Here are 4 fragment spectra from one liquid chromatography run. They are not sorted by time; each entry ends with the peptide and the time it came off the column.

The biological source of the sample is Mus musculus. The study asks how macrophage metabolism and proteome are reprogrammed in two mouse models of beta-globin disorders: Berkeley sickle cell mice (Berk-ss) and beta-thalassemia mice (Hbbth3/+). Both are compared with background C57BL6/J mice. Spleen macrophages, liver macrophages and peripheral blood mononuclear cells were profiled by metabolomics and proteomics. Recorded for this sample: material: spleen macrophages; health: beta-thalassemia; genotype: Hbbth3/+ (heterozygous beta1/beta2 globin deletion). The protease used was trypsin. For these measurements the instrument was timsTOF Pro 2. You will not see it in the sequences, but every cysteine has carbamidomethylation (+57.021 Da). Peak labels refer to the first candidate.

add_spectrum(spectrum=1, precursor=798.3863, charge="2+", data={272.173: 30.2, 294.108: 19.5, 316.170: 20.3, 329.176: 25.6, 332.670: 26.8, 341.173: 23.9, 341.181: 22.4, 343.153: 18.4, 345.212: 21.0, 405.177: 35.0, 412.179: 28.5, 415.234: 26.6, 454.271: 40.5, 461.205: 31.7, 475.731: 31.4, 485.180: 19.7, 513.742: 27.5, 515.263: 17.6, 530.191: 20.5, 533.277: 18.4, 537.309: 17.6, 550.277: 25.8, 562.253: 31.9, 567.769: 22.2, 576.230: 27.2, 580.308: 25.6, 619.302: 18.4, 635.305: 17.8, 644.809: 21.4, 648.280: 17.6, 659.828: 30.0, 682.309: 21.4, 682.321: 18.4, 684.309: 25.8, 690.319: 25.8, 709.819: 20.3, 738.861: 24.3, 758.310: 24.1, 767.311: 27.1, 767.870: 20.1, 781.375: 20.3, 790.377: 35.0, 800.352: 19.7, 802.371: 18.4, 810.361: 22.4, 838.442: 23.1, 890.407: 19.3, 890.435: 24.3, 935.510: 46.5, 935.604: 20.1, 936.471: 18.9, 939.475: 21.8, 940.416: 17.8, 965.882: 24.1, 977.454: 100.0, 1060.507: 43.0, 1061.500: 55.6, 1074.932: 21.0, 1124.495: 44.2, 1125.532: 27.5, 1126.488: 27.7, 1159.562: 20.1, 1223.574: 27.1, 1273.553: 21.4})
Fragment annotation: y4 461.205; y5 +T 562.253; y6 +Q 690.319; y8 +SI 890.435; y9 +S 977.454; y10 +M(ox) 1124.495; y11 +V 1223.574; b6 619.302; y11-64 1159.562; y13-18^2 682.321; y14-18^2 738.861; b5-18 454.271; int(GTVM(ox)) 405.177
Proposed sequence: TLGTVM(ox)SSIQTGNDR [secure, 99%]
RT (min): 17.2

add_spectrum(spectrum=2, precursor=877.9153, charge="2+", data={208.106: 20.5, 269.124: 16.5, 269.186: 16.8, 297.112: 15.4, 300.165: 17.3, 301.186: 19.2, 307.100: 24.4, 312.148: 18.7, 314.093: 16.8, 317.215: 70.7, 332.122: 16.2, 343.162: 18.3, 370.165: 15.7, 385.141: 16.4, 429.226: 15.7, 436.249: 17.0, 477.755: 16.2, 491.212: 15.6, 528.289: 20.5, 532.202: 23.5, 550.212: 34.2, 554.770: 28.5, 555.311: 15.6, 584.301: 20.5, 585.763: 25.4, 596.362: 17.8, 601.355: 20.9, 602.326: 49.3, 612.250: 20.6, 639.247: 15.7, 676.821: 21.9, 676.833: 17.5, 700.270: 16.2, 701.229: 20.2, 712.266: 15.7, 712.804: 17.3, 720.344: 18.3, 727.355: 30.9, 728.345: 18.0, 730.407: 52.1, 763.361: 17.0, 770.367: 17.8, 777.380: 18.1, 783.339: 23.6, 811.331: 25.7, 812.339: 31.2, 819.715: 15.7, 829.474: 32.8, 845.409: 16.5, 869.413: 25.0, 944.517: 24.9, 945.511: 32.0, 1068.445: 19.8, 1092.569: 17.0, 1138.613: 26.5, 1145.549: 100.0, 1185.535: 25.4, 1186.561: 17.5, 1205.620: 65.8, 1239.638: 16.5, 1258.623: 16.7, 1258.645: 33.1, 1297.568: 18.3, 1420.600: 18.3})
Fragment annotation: y3 +LGK 317.215; y6 +NAV 601.355; y7 +E 730.407; y8 +V 829.474; y9 +D 944.517; y11 +NF 1205.620; y12^2 +M(ox) 676.833; y13^2 +T 727.355; b5 550.212; b7 +NF 811.331; b5-18 532.202; b13-18 1420.600; a7 783.339; prec-17^2 869.413; int(VEN) 343.162; int(FDVE) 491.212
Proposed sequence: SDVTM(ox)NFDVENAVLGK [secure, 99%]
RT (min): 31.0

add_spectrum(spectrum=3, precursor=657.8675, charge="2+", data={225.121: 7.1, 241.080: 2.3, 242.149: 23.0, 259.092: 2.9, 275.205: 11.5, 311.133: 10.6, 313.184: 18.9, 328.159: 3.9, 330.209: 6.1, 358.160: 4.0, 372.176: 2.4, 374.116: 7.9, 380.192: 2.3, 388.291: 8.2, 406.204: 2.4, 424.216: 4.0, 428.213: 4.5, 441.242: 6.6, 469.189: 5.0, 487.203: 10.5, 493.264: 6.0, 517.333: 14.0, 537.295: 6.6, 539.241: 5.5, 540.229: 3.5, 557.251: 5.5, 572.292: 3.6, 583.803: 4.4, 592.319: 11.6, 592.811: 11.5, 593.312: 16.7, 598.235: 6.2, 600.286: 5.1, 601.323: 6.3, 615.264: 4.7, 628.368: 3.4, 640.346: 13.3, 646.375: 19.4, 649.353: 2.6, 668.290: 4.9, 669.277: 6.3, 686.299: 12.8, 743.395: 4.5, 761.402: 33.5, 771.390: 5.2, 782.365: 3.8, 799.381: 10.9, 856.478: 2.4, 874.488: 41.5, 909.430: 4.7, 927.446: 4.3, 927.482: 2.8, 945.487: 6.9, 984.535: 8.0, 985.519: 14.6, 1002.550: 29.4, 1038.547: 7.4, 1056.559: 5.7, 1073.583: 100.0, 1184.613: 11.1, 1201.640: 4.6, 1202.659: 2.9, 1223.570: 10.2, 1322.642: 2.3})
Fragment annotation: y2 +KK 275.205; y3 +L 388.291; y4 +E 517.333; y5 +E 646.375; y6 +D 761.402; y7 +L 874.488; y8 +Q 1002.550; y9 +A 1073.583; y9^2 537.295; y10 +Q 1201.640; y10^2 601.323; b2 +LQ 242.149; b3 +A 313.184; b4 +Q 441.242; b8 927.446; y5-18 628.368; y6-18 743.395; y7-18 856.478; y8-18 984.535; y8-17 985.519; y8-17^2 493.264; y9-17 1056.559; y10-17 1184.613; y10-18^2 592.319; y10-17^2 592.811; b2-17 225.121; b4-17 424.216; b8-18 909.430; prec-17^2 649.353; int(EE-18) 241.080; int(EE) 259.092; int(QAQ) 328.159; int(LDE) 358.160; int(EEL) 372.176; int(DEE) 374.116; int(AQLD) 428.213; int(LDEE) 487.203; y10-17^2 iso1 593.312
Proposed sequence: LQAQLDEELKK [secure, 99%]
RT (min): 16.8

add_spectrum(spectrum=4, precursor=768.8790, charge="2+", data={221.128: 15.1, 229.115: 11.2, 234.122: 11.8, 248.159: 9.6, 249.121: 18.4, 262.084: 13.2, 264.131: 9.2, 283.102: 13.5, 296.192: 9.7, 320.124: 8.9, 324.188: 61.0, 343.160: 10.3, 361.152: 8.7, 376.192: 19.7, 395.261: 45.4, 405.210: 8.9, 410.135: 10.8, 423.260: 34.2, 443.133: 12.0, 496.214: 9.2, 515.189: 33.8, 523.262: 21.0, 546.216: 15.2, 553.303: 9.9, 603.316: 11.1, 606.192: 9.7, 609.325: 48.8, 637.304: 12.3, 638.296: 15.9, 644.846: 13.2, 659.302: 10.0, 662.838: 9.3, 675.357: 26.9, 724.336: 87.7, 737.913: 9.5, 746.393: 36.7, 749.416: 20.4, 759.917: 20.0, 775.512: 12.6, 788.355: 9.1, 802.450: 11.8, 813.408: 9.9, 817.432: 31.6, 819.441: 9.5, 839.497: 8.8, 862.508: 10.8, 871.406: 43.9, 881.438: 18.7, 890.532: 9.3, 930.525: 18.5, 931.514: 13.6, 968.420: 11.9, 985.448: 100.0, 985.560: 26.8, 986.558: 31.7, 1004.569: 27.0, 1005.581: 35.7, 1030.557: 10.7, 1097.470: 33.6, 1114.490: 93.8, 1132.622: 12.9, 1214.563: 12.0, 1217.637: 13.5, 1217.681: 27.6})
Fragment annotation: y3 +SNR 376.192; y4 +F 523.262; y5 +N 637.304; y6 +S 724.336; y7 +F 871.406; y8 +N 985.448; y9 +E 1114.490; b3 +(pyro)-QVL 324.188; b4 +V 423.260; b7 +ENF 813.408; y8-17 968.420; y9-17 1097.470; int(VEN) 343.160
Proposed sequence: (pyro)-QVLVENFSNFSNR [secure, 99%]
Probably mixed in: TAM(ox)NVNDLFLAIAK, 2+, precursor 768.91. Ions: b3 320.124; y7 775.512; y8 890.532; y11 1217.681
RT (min): 38.5